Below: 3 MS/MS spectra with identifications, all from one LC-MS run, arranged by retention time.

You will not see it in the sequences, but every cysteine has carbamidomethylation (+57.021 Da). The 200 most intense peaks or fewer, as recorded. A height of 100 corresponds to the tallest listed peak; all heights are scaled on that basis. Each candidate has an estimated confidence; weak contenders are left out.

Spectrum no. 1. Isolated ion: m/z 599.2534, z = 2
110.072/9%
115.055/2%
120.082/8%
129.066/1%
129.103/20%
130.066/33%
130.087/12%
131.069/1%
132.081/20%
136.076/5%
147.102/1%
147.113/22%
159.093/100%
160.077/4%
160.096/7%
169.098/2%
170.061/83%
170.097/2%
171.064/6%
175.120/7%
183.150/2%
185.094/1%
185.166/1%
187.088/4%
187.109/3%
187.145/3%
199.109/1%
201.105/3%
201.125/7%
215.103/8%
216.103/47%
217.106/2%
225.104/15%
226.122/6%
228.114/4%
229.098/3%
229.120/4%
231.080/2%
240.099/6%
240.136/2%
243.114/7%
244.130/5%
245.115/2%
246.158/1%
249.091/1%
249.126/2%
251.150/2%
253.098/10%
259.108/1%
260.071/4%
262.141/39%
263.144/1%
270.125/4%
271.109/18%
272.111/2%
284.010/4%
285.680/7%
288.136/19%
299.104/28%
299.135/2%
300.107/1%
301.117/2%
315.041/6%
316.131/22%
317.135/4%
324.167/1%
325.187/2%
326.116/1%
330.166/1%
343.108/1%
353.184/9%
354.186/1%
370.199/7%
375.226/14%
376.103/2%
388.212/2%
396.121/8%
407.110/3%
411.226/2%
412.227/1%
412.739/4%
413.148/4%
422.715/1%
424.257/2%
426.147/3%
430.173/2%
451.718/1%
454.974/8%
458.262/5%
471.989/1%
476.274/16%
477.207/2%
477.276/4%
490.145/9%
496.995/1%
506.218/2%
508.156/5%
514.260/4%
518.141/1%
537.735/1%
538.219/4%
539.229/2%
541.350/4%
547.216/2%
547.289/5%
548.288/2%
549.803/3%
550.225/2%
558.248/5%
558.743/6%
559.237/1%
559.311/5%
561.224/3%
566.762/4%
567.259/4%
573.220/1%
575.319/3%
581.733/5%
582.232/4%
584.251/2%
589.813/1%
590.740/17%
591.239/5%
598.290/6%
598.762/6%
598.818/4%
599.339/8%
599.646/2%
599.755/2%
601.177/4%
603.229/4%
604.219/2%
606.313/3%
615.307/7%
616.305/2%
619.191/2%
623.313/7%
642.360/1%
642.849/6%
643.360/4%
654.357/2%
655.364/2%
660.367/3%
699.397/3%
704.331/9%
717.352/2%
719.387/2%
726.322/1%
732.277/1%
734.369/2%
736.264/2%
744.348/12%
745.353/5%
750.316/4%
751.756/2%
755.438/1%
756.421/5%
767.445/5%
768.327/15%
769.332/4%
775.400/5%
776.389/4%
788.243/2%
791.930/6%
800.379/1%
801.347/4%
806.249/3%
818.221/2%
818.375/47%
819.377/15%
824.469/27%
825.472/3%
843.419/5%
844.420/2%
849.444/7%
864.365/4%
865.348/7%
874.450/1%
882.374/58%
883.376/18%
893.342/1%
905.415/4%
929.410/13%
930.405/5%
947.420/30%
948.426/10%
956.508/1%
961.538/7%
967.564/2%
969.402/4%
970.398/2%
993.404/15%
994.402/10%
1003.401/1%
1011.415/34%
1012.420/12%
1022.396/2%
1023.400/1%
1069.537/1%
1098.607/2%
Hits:
* WEN(+0.98)CMTIDK, 99%
Peak annotations: 129.10 = y(1)-H2O+, 130.09 = y(1)-NH3+, 147.11 = y(1)+, 159.09 = imm W, 160.10 = imm W isotope, 244.13 = y(2)-H2O+, 245.12 = y(2)-NH3+, 262.14 = y(2)+, 263.14 = y(2)+ isotope, 288.14 = a(2)+, 316.13 = b(2)+, 317.14 = b(2)+ isotope, 330.17 = int TID, 375.23 = y(3)+, 407.11 = int N(+0.98)CM, 413.15 = b(3)-H2O+, 458.26 = y(4)-H2O+, 476.27 = y(4)+, 477.28 = y(4)+ isotope, 508.16 = int N(+0.98)CMT, 590.74 = precursor-NH3++, 591.24 = precursor-NH3++ isotope, 750.32 = y(6)-NH3+, 806.25 = b(6)-NH3+, 864.37 = y(7)-H2O+, 865.35 = y(7)-NH3+, 882.37 = y(7)+, 883.38 = y(7)+ isotope, 993.40 = y(8)-H2O+, 994.40 = y(8)-H2O+ isotope, 1011.42 = y(8)+, 1012.42 = y(8)+ isotope

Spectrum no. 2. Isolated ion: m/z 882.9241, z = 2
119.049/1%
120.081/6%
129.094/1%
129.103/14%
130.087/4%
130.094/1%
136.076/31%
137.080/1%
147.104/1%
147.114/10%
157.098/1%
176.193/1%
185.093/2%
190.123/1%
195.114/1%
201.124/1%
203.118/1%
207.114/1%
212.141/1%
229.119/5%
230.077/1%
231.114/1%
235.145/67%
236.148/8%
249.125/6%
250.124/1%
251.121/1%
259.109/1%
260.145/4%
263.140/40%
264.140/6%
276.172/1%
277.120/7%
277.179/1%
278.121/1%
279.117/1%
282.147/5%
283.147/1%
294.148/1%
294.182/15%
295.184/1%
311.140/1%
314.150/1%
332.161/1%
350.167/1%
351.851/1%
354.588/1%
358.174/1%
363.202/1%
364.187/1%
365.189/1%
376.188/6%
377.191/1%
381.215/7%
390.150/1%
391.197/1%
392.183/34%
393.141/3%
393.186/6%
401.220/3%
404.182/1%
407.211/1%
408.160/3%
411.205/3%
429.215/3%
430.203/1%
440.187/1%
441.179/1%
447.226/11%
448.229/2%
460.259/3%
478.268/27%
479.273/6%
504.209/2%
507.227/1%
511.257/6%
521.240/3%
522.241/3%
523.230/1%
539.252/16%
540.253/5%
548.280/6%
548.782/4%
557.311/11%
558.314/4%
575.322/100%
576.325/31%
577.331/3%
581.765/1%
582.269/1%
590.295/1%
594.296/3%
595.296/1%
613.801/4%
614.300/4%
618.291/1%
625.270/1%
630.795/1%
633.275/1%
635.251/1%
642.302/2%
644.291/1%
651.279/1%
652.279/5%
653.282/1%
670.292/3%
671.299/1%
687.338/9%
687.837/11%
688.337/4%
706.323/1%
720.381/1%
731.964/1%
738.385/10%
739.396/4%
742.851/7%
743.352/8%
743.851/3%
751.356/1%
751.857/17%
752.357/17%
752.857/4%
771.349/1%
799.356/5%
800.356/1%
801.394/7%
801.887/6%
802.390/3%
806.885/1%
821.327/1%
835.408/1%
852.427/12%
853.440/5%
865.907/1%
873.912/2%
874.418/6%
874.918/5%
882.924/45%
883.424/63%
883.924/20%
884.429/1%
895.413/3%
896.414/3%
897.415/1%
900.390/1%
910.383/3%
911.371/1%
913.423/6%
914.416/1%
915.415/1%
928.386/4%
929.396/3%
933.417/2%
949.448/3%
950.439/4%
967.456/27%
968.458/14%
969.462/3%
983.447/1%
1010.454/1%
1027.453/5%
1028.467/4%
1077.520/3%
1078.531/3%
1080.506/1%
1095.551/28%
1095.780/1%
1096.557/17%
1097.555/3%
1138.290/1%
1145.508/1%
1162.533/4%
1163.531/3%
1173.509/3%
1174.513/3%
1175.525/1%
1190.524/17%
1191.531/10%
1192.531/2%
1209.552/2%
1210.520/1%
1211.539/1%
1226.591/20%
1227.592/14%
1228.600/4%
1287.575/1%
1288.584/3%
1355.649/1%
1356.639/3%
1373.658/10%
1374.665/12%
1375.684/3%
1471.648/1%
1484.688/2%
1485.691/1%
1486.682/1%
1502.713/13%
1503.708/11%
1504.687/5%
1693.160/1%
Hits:
* YVEFMKDNYPPSFK, 99%
Peak annotations: 120.08 = imm F, 129.10 = y(1)-H2O+, 130.09 = y(1)-NH3+, 136.08 = imm Y, 137.08 = imm Y isotope, 147.11 = y(1)+, 157.10 = int PS-CO, 185.09 = int PS, 195.11 = int PP, 201.12 = int VE-CO, 229.12 = int VE, 230.08 = int DN, 235.15 = a(2)+, 236.15 = a(2)+ isotope, 249.13 = int EF-CO, 251.12 = int FM-CO, 259.11 = int EF-H2O, 260.15 = int MK, 263.14 = b(2)+, 276.17 = y(2)-H2O+, 277.12 = int EF, 277.18 = y(2)-H2O+ isotope, 278.12 = int EF isotope, 279.12 = int FM, 282.15 = int PPS, 283.15 = int PPS isotope, 294.18 = y(2)+, 295.18 = y(2)+ isotope, 314.15 = int PSF-H2O, 332.16 = int PSF, 358.17 = int KDN, 363.20 = y(3)-H2O+, 364.19 = a(3)+, 376.19 = int VEF, 377.19 = int VEF isotope, 381.22 = y(3)+, 390.15 = int EFM-H2O, 392.18 = b(3)+, 393.14 = int DNY, 393.19 = b(3)+ isotope, 407.21 = int FMK, 408.16 = int EFM, 429.22 = int PPSF, 460.26 = y(4)-H2O+, 478.27 = y(4)+, 479.27 = y(4)+ isotope, 507.23 = int VEFM, 511.26 = a(4)+, 521.24 = b(4)-H2O+, 522.24 = int FMKD, 539.25 = b(4)+, 540.25 = b(4)+ isotope, 548.28 = y(9)++, 548.78 = y(9)++ isotope, 557.31 = y(5)-H2O+, 558.31 = y(5)-H2O+ isotope, 575.32 = y(5)+, 576.33 = y(5)+ isotope, 577.33 = y(5)+ 2nd isotope, 613.80 = y(10)++, 614.30 = y(10)++ isotope, 642.30 = a(5)+, 644.29 = b(10)++, 652.28 = b(5)-H2O+, 653.28 = b(5)-H2O+ isotope, 670.29 = b(5)+, 671.30 = b(5)+ isotope, 687.34 = y(11)++, 687.84 = y(11)++ isotope, 688.34 = y(11)++ 2nd isotope, 720.38 = y(6)-H2O+, 738.39 = y(6)+, 739.40 = y(6)+ isotope, 742.85 = y(12)-H2O++, 743.35 = y(12)-H2O++ isotope, 743.85 = y(12)-H2O++ 2nd isotope, 751.86 = y(12)++, 752.36 = y(12)++ isotope, 752.86 = y(12)++ 2nd isotope, 801.39 = y(13)++, 835.41 = y(7)-NH3+, 852.43 = y(7)+, 873.91 = precursor-H2O++, 882.92 = precursor++, 883.42 = precursor++ isotope, 883.92 = precursor++ 2nd isotope, 884.43 = precursor++ 3rd isotope, 895.41 = b(7)-H2O+, 896.41 = b(7)-H2O+ isotope, 897.42 = b(7)-H2O+ 2nd isotope, 913.42 = b(7)+, 949.45 = y(8)-H2O+, 967.46 = y(8)+, 968.46 = y(8)+ isotope, 969.46 = y(8)+ 2nd isotope, 1027.45 = b(8)+, 1095.55 = y(9)+, 1096.56 = y(9)+ isotope, 1097.56 = y(9)+ 2nd isotope, 1162.53 = a(9)+, 1163.53 = a(9)+ isotope, 1190.52 = b(9)+, 1191.53 = b(9)+ isotope, 1192.53 = b(9)+ 2nd isotope, 1226.59 = y(10)+, 1227.59 = y(10)+ isotope, 1228.60 = y(10)+ 2nd isotope, 1287.58 = b(10)+, 1355.65 = y(11)-H2O+, 1356.64 = y(11)-NH3+, 1373.66 = y(11)+, 1374.67 = y(11)+ isotope, 1484.69 = y(12)-H2O+, 1485.69 = y(12)-H2O+ isotope, 1486.68 = y(12)-H2O+ 2nd isotope, 1502.71 = y(12)+, 1503.71 = y(12)+ isotope

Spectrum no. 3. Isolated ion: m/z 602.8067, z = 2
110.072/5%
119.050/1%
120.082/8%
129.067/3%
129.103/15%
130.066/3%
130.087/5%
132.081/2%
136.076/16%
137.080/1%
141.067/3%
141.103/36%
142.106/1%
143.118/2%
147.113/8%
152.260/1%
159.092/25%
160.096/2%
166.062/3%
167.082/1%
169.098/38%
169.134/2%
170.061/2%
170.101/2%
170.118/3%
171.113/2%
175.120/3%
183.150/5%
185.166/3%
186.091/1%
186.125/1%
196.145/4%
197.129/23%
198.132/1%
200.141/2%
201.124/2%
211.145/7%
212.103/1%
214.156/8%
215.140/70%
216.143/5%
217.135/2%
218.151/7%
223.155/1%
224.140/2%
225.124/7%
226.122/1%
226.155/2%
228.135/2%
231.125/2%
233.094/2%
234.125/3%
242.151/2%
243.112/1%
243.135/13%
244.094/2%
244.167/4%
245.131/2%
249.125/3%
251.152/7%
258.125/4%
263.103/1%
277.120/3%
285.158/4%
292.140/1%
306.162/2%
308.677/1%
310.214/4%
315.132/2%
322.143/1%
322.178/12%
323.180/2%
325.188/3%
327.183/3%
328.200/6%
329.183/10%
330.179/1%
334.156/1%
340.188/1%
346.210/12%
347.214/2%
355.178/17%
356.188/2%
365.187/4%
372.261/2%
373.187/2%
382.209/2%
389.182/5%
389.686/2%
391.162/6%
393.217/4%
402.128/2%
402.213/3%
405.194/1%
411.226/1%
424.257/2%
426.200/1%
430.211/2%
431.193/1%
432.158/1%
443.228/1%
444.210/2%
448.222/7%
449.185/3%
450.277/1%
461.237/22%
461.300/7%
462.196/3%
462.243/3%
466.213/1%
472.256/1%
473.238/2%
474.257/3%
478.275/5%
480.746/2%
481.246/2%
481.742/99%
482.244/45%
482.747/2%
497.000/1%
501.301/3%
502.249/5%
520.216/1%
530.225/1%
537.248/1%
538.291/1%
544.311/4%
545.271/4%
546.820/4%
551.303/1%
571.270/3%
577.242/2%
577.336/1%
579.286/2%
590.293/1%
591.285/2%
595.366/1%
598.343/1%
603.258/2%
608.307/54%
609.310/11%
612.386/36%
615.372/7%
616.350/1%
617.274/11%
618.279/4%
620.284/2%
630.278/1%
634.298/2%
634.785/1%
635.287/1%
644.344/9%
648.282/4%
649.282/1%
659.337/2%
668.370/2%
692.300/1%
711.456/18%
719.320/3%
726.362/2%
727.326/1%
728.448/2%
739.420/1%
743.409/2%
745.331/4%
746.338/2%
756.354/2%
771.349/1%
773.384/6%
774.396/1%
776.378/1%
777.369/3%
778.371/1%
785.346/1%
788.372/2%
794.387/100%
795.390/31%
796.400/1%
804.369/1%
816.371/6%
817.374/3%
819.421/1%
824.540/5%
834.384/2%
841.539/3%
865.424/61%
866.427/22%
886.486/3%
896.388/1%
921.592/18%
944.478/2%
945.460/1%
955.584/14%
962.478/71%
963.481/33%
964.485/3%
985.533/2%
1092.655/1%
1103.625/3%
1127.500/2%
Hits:
* Q(+0.98)LPAWFDQAK, 99%
Peak annotations: 120.08 = imm F, 129.10 = y(1)-H2O+, 130.09 = y(1)-NH3+, 141.10 = int PA-CO, 142.11 = int PA-CO isotope, 147.11 = y(1)+, 159.09 = imm W, 160.10 = imm W isotope, 169.10 = int PA, 170.10 = int PA isotope, 183.15 = int LP-CO, 200.14 = y(2)-H2O+, 201.12 = y(2)-NH3+, 211.15 = int LP, 215.14 = a(2)+, 216.14 = a(2)+ isotope, 218.15 = y(2)+, 225.12 = b(2)-H2O+, 243.14 = b(2)+, 244.09 = int DQ, 258.13 = int AW, 263.10 = int FD, 306.16 = int WF-CO, 315.13 = int DQA, 322.18 = b(3)-H2O+, 323.18 = b(3)-H2O+ isotope, 328.20 = y(3)-H2O+, 329.18 = y(3)-NH3+, 334.16 = int WF, 340.19 = b(3)+, 346.21 = y(3)+, 347.21 = y(3)+ isotope, 355.18 = int PAW, 389.18 = y(6)-NH3++, 389.69 = y(6)-NH3++ isotope, 391.16 = int FDQ, 393.22 = b(4)-H2O+, 405.19 = int AWF, 411.23 = b(4)+, 443.23 = y(4)-H2O+, 444.21 = y(4)-NH3+, 449.19 = int WFD, 461.24 = y(4)+, 462.24 = y(4)+ isotope, 481.74 = y(8)++, 482.24 = y(8)++ isotope, 482.75 = y(8)++ 2nd isotope, 502.25 = int PAWF, 577.24 = int WFDQ, 590.29 = y(5)-H2O+, 591.29 = y(5)-NH3+, 608.31 = y(5)+, 609.31 = y(5)+ isotope, 617.27 = int PAWFD, 618.28 = int PAWFD isotope, 726.36 = b(6)-H2O+, 745.33 = int PAWFDQ, 746.34 = int PAWFDQ isotope, 776.38 = y(6)-H2O+, 794.39 = y(6)+, 795.39 = y(6)+ isotope, 796.40 = y(6)+ 2nd isotope, 865.42 = y(7)+, 866.43 = y(7)+ isotope, 945.46 = y(8)-NH3+, 962.48 = y(8)+, 963.48 = y(8)+ isotope, 964.49 = y(8)+ 2nd isotope

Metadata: Taxon: Homo sapiens. Protein digestion was performed with trypsin. Peptides were fragmented with HCD.